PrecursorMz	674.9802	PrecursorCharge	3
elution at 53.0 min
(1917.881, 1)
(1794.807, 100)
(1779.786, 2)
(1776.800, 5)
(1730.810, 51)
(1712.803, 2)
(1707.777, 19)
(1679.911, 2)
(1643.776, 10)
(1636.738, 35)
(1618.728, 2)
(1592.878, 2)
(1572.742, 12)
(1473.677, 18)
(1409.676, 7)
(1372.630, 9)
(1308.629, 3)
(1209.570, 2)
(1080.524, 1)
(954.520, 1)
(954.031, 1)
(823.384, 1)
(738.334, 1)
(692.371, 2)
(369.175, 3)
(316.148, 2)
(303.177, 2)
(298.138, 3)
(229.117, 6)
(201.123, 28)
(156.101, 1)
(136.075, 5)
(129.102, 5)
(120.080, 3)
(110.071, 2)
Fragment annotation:
y2 303.177
y6 823.384
y8 1080.524
y9 1209.570
y10 1372.630
y11 1473.677
y12 1636.738
y13 1707.777
y14 1794.807
b2 229.117
b3 316.148
y10-CH4SO 1308.629
y11-CH4SO 1409.676
y12-CH4SO 1572.742
y12-H2O 1618.728
y13-CH4SO 1643.776
y14-CH4SO 1730.810
y14-H2O 1776.800
b3-H2O 298.138
b4-H2O 369.175
a2 201.123
immonium Y 136.075
Call: DISAYTYERTLMM(+15.99)EQR
Probability: 55%
Lower-ranked matches: DISAYTYERTLM(+15.99)MEQR - 45%
The site of the modification is ambiguous.

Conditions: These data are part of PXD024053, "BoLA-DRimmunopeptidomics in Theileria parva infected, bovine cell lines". Species of origin: Bos taurus. Protease digestion: not performed.